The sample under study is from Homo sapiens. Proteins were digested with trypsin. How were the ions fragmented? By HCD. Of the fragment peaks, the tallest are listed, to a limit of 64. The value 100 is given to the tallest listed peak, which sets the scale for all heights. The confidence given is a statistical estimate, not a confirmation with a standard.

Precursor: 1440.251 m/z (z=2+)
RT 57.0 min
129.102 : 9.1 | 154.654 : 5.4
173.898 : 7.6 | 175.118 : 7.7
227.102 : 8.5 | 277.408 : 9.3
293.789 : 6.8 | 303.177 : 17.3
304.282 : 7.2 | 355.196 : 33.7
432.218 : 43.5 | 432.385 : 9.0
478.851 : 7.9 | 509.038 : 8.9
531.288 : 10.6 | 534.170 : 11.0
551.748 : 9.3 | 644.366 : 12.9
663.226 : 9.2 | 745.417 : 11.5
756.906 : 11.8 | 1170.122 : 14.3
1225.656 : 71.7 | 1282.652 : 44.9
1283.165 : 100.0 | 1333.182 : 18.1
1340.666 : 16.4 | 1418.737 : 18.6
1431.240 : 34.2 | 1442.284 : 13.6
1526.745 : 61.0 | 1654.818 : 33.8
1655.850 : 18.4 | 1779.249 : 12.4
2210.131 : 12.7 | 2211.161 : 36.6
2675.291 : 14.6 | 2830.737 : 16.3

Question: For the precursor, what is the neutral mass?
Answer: The m/z less the proton mass (1.00728), all multiplied by 2, is 2878.487 Da.

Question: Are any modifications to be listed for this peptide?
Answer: Modifications to report: none.

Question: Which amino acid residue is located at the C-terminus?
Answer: It is arginine (R).

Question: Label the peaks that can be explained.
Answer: [(175.118, "y_1 +R"), (303.177, "y_2 +Q"), (432.218, "y_3 +E"), (531.288, "y_4 +V"), (644.366, "y_5 +L"), (745.417, "y_6 +T"), (1225.656, "y_10"), (1340.666, "y_11 +D"), (1526.745, "y_12 +W"), (2210.131, "y_19"), (1282.652, "y_22^2+ +PEK"), (1333.182, "y_23^2+ +T"), (1654.818, "b_15"), (1431.240, "prec-H2O^2+"), (227.102, "int. PE"), (355.196, "int. PEK"), (1283.165, "y_22^2+ isotope")]

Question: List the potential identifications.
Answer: TLTPEKGQSQGLIWDFGYLTLVEQR (prob. 99%)

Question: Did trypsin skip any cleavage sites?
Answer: The peptide has 1, after K6.

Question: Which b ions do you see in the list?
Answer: b15.